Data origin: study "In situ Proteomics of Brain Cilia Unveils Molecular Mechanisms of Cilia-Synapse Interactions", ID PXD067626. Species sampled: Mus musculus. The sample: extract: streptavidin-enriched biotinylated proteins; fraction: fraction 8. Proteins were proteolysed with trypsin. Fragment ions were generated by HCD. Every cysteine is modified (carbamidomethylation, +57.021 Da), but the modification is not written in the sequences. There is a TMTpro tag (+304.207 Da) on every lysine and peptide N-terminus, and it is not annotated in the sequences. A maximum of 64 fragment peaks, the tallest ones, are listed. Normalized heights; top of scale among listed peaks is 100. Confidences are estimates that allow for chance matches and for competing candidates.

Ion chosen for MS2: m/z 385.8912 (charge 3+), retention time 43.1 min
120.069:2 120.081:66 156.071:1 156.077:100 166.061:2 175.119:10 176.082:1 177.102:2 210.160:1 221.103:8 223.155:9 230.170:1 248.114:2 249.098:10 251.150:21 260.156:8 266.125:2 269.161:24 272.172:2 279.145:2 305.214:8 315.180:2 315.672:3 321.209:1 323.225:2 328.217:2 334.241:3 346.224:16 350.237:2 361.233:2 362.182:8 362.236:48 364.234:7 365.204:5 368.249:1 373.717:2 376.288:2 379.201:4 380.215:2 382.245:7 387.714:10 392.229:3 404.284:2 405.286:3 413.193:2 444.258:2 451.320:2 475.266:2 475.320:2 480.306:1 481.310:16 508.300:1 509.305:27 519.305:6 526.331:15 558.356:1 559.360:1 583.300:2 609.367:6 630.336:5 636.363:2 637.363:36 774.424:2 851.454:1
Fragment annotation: y1 at 156.077 | y2 at 269.161 | y3 at 382.245 | y4 at 519.305 | y4(2+) at 260.156 | b1 at 362.236 | b2 at 509.305 | b3 at 637.363 | b4 at 774.424 | b4(2+) at 387.714 | b5(2+) at 444.258 | y2-18 at 251.150 | y3-18 at 364.234 | y5-17 at 630.336 | y5-17(2+) at 315.672 | b4-17(2+) at 379.201 | a1 at 334.241 | a2 at 481.310 | a3 at 609.367 | parent-17(3+) at 380.215 | QH internal at 266.125 | FQH internal at 413.193 | imm(F) at 120.081 | whole tag at 305.214
Peptide: GFQHLLH
Conf.: high, 99%
Formula: C48[13C]7H83N13[15N]2O12 | Monoisotopic mass: 1154.6521 Da | Precursor mass error: -0.3 ppm | Cleavages seen: 6 of 6 | Source protein: Alpha-1-antiproteinase (SERPINA1, P34955) | Location: 117-123 | Organism: Bos taurus | Cleavage: one end was not made by the enzyme | Stretches of unproven order: none